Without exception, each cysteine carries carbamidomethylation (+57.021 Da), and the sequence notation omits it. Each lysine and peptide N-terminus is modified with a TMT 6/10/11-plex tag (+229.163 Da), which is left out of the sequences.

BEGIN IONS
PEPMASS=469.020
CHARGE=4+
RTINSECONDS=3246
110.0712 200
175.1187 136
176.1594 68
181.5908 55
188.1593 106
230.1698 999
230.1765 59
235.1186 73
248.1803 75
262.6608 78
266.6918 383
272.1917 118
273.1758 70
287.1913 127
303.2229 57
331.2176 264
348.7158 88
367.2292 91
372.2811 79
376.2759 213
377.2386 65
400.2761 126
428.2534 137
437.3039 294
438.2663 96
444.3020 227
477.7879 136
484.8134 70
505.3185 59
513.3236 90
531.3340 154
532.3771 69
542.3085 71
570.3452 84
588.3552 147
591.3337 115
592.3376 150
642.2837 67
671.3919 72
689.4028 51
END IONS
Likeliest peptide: TLSGTTEVHAN[+0.9840]KR - 99%
Chemical formula: C74[13C]8H139N21[15N]2O26
Calculated mass: 1872.0471 Da
Bonds covered: 10 of 12
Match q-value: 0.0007
Residues whose order the peaks leave open: H9-N11
Annotation: imm(H) 110.0712 | y1 175.1187 | intact tag 230.1698 | y2^2 266.6918 | a1 303.2229 | b1 331.2176 | y5^2 428.2534 | b2 444.3020 | y6^2 477.7879 | b3-H2O 513.3236 | b3 531.3340 | y2 532.3771 | y7^2 542.3085 | b4-H2O 570.3452 | b4 588.3552 | b5-H2O 671.3919 | b5 689.4028

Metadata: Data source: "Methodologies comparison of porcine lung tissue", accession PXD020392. The sample comes from Sus scrofa domesticus. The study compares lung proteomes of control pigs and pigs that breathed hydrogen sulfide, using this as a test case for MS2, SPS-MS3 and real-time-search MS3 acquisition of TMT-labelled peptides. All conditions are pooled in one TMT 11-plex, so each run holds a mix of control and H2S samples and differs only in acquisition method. Digestion enzyme: trypsin. Data were collected with HCD fragmentation on Orbitrap Fusion Lumos.